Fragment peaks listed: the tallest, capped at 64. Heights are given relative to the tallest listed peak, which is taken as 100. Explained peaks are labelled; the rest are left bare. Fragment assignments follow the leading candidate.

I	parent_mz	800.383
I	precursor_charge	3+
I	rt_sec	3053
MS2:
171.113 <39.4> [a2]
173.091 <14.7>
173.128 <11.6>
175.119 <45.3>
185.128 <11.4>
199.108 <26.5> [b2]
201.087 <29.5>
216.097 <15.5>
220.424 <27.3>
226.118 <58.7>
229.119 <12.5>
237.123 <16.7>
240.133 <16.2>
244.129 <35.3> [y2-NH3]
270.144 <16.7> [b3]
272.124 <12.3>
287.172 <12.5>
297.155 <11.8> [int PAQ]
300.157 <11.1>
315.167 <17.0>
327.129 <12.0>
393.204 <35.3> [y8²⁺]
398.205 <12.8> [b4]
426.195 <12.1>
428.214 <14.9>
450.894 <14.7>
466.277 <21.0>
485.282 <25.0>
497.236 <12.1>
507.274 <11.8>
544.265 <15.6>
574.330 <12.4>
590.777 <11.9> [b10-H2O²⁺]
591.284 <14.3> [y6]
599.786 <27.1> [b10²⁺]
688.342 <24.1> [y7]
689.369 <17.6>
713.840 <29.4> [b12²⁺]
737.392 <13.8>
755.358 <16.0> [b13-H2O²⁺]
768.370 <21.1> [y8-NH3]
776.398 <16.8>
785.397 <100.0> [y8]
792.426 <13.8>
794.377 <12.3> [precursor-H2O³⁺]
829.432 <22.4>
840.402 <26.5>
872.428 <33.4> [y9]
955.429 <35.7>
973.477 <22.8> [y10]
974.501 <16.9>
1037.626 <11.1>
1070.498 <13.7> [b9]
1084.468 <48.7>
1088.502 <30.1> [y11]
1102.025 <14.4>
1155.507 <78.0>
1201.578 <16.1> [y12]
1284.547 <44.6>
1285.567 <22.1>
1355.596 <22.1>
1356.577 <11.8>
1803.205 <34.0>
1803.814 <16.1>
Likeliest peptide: TPAQWRENSQLDTSPPCLGGNK
ID confidence: very high, 99%
Mods: none | Theoretical neutral mass: 2398.1336 Da | Matched intensity: 37% | Bond coverage: 11 of 21 | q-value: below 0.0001 | Protein: BolA-like protein 1 (BOLA1, Q9Y3E2) | Position in protein: 110-131 | Protein's organism: Homo sapiens | Measured neutral mass: 2398.127 Da

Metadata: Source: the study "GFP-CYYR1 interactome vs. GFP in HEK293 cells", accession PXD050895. Origin (species): Homo sapiens. The sample: strain: HEK293; material: cell lysate; extract: GFP-Trap affinity pull-down. Protease for the digest: trypsin. The instrument was Q Exactive HF-X, and the fragmentation method was HCD.